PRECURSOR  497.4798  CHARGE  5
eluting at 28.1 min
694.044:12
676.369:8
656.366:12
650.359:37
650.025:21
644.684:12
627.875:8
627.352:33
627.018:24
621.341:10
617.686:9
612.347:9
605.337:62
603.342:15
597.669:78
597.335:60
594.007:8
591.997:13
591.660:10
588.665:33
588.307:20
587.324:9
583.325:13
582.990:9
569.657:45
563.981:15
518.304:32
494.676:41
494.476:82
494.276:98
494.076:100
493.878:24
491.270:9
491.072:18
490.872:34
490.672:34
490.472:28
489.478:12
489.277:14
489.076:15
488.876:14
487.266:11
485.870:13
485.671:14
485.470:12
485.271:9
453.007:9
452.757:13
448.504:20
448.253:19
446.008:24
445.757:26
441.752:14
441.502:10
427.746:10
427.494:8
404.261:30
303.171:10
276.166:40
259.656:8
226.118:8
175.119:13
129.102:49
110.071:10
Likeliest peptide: VQRLTYRRRLSYNTASNKTR (90%)
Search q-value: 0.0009
Precursor neutral mass: 2482.363 Da
Fragment matches: y1 at 175.119 | y4^2+ at 259.656 | y2 at 276.166 | y5^2+ at 303.171 | y3 at 404.261 | p-H2O^5+ at 493.878 | p-NH3^5+ at 494.076 | p-NH3^5+ iso1 at 494.276 | p-NH3^5+ iso2 at 494.476 | p-NH3^5+ iso3 at 494.676 | y4 at 518.304 | b13^3+ at 569.657 | y5-H2O at 587.324 | y5-NH3 at 588.307 | b14^3+ at 603.342 | y5 at 605.337 | b15^3+ at 627.018 | b15^3+ iso1 at 627.352 | y6 at 676.369 | b17^3+ at 694.044

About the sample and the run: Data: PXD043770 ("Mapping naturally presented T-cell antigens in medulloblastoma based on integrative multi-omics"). The sample under study is from Homo sapiens. The sample: material: brain tumor tissue; clinical group: medulloblastoma; extract: HLA class II immunoprecipitation (Tü39 and L243). The peptides were measured without protease digestion. The spectra come from Orbitrap Fusion Lumos, and fragmentation was by HCD.